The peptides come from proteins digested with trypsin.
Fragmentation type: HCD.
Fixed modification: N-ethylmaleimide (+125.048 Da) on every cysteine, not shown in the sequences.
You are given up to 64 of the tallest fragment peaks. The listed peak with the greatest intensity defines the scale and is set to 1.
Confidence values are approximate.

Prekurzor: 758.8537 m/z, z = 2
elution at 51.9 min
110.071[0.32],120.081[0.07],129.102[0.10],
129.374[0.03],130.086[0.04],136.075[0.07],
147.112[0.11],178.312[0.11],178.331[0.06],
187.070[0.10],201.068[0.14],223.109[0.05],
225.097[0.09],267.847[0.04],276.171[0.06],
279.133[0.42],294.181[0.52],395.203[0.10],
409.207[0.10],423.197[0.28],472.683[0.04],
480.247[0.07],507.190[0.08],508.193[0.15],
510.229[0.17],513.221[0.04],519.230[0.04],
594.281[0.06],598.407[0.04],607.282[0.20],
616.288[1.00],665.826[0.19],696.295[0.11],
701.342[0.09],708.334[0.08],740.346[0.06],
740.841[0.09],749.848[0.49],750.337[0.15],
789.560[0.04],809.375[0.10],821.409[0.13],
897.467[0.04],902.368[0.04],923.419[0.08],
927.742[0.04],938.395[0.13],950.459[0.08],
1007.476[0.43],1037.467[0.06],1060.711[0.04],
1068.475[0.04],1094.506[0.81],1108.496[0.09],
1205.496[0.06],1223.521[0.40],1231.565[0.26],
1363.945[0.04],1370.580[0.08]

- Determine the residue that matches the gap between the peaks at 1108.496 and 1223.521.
  A difference of 115.025 is observed; it matches aspartate (D), residue mass 115.027.

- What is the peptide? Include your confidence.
  DAVHSGELNNADFK - high, 99%

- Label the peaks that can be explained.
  {"y1": 147.11, "y2": 294.18, "y3": 409.21, "y4": 480.25, "y5": 594.28, "y6": 708.33, "y7": 821.41, "y8": 950.46, "y9": 1007.48, "y10": 1094.51, "y11": 1231.57, "y11++": 616.29, "y12++": 665.83, "y13++": 701.34, "b2": 187.07, "b4": 423.20, "b5": 510.23, "b7": 696.30, "b8": 809.38, "b9": 923.42, "b10": 1037.47, "b10++": 519.23, "b11": 1108.50, "b12": 1223.52, "b13": 1370.58, "y1-H2O": 129.10, "y1-NH3": 130.09, "y2-H2O": 276.17, "y11-H2O++": 607.28, "b12-H2O": 1205.50, "a4": 395.20, "p-H2O++": 749.85, "p-NH3++": 750.34, "internal HS": 225.10, "imm. H": 110.07, "imm. F": 120.08}

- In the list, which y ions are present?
  y1, y2, y3, y4, y5, y6, y7, y8, y9, y10, y11, y12 and y13.

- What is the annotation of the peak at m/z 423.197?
  Ion b4 is the peak at m/z 423.197: the first 4 residues (DAVH), charge 1+.

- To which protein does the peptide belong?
  Phosphoenolpyruvate carboxykinase (ATP) (AAT19DRAFT_10841, A0A2S9ZY59, Rhodotorula toruloides), residues 583 to 596 (other genes whose proteins hold it: 2).

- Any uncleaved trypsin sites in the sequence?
  Missed cleavages: none.